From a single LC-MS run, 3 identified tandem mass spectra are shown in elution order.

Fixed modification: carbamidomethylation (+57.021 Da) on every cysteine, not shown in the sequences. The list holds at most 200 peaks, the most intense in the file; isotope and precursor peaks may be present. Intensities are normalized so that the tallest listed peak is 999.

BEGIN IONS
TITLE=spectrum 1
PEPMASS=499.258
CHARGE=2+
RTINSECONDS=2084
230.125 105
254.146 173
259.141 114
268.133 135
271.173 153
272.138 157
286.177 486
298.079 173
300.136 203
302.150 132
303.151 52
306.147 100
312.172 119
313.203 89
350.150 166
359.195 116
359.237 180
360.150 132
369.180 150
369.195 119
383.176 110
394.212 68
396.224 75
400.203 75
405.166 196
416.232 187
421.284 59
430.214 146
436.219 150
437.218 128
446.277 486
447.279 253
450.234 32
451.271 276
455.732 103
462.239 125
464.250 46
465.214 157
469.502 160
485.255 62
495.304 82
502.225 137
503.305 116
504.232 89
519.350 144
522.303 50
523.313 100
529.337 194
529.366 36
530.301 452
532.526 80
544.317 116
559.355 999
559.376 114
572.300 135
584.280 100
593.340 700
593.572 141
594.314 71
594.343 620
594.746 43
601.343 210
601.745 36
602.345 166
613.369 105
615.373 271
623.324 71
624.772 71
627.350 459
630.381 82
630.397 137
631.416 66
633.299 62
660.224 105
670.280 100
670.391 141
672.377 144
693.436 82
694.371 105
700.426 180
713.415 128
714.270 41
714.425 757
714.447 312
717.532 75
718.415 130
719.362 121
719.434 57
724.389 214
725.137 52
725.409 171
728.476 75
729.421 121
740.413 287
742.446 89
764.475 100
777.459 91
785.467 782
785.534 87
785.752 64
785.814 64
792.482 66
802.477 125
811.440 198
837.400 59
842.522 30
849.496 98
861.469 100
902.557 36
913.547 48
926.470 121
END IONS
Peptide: ADAFAAYIR
How sure: fairly confident, 90%
Calculated mass: 996.5029 Da; Cleavages seen: 6 of 8; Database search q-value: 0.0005; Taxon: Caulobacter vibrioides; Measured neutral mass: 996.501 Da
Fragment assignments: 271.173 y2-NH3, 451.271 y3, 522.303 y4, 593.340 y5, 740.413 y6, 811.440 y7, 926.470 y8

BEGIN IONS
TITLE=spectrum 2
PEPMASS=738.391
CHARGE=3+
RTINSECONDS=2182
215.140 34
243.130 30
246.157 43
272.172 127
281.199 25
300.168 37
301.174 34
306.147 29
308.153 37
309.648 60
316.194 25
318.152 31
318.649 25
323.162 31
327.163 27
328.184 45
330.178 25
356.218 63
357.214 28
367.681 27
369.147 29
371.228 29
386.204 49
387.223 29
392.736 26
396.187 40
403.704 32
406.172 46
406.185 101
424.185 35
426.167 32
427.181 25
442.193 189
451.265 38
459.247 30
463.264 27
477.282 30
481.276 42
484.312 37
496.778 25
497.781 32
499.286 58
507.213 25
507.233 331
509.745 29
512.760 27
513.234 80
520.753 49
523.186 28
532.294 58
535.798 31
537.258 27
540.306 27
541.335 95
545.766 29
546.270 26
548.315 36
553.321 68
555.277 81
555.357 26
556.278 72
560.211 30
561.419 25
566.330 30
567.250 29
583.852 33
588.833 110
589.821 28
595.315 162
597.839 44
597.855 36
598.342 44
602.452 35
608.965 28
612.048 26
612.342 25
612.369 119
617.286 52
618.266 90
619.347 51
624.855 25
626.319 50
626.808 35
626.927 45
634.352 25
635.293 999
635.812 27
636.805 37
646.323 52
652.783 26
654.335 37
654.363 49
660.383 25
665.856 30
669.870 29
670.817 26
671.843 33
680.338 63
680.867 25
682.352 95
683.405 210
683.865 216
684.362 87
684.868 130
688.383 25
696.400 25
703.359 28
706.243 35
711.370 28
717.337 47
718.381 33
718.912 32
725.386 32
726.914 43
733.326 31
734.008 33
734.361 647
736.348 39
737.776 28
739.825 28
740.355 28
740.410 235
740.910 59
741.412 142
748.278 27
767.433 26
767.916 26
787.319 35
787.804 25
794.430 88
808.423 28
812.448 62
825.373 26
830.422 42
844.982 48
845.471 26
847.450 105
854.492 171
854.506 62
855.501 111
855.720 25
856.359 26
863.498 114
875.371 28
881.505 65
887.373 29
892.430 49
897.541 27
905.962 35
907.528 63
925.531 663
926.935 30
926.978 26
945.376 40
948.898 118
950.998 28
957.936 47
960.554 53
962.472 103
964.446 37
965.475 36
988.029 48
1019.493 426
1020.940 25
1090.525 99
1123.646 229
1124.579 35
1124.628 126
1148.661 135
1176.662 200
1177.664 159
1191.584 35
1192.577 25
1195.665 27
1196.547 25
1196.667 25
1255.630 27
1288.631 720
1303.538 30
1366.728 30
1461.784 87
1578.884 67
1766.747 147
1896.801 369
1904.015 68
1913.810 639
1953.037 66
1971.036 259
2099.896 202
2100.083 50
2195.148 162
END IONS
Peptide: IEAGKLEIAPTAGDLVQTCAR
How sure: confident, 99%
Calculated mass: 2212.1522 Da; Cleavages seen: 16 of 20; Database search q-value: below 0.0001; Taxon: Caulobacter vibrioides; Measured neutral mass: 2212.151 Da
Fragment assignments: 215.140 a2, 243.130 b2, 246.157 y2, 318.152 y5²⁺, 328.184 internal DLV, 356.218 internal LEI, 367.681 y6²⁺, 371.228 internal KLE, 386.204 internal EAGK, 406.185 y3, 442.193 internal PTAGD, 463.264 b9²⁺, 481.276 b5-H2O, 484.312 internal KLEI, 499.286 b5, 507.233 y4, 537.258 y10-NH3²⁺, 545.766 y10²⁺, 546.270 y10²⁺ M+1, 553.321 b11-H2O²⁺, 555.277 internal PTAGDL, 588.833 b12-H2O²⁺, 597.839 b12²⁺, 598.342 b12²⁺ M+1, 612.369 b6, 617.286 y5-H2O, 618.266 y5-NH3, 635.293 y5, 635.812 y12-H2O²⁺, 680.338 y13²⁺, 683.865 b14²⁺, 684.362 b14²⁺ M+1, 684.868 b14²⁺ M+2, 717.337 y6-NH3, 734.361 y6, 740.410 b15²⁺, 740.910 b15²⁺ M+1, 830.422 y7-NH3, 845.471 b17-NH3²⁺, 847.450 y7, 854.492 b8, 855.501 b8 M+1, 897.541 a9, 907.528 b9-H2O, 925.531 b9, 962.472 y8, 1019.493 y9, 1090.525 y10, 1123.646 b11, 1176.662 b12-H2O, 1177.664 b12-H2O M+1, 1191.584 y11, 1192.577 y11 M+1, 1288.631 y12, 1366.728 b14, 1461.784 b15-H2O, 1578.884 b16, 1953.037 y19-H2O, 1971.036 y19, 2100.083 y20
Probable second peptide in the scan: LWFGTMHDGEENNSGSLYR, 3+, precursor 738.33. Ions: 300.168 b2, 451.265 y3, 595.315 y5, 682.352 y6, 736.348 b6, 1303.538 b11, 1766.747 y16, 1913.810 y17, 2099.896 y18

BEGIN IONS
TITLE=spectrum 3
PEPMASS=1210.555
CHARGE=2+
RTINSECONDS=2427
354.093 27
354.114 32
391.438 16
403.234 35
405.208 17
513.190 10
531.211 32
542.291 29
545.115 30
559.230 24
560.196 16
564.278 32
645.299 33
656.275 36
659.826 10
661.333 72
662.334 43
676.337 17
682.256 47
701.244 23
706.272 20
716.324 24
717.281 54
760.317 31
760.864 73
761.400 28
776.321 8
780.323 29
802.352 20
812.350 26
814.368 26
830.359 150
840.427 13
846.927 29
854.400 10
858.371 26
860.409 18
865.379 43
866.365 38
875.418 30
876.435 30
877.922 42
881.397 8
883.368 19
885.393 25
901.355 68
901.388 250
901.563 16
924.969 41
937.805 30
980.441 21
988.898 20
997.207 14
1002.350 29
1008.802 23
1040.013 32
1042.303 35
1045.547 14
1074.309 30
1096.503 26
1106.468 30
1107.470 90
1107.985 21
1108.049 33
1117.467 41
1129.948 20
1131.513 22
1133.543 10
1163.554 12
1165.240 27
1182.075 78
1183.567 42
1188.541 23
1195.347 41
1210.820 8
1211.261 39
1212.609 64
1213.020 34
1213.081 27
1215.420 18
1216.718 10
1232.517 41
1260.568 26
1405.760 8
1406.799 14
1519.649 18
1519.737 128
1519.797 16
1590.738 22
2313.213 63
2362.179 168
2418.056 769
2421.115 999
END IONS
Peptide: SAEQDGELAPPYWTDVPYPER
How sure: fairly confident, 90%
Calculated mass: 2419.0968 Da; Cleavages seen: 8 of 20; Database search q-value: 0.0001; Taxon: Caulobacter vibrioides; Measured neutral mass: 2419.095 Da
Fragment assignments: 513.190 b5-H2O, 531.211 b5, 564.278 y4, 661.333 y5, 662.334 y5 M+1, 717.281 b7, 812.350 b8-H2O, 830.359 b8, 875.418 y7, 883.368 b9-H2O, 901.388 b9, 980.441 b10-H2O, 1131.513 y19²⁺, 1519.737 y12, 1590.738 y13

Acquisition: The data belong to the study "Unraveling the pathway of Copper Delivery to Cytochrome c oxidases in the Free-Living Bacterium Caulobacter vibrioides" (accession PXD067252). Origin (species): Caulobacter vibrioides NA1000. Proteolysis: trypsin. Source instrument: timsTOF Pro.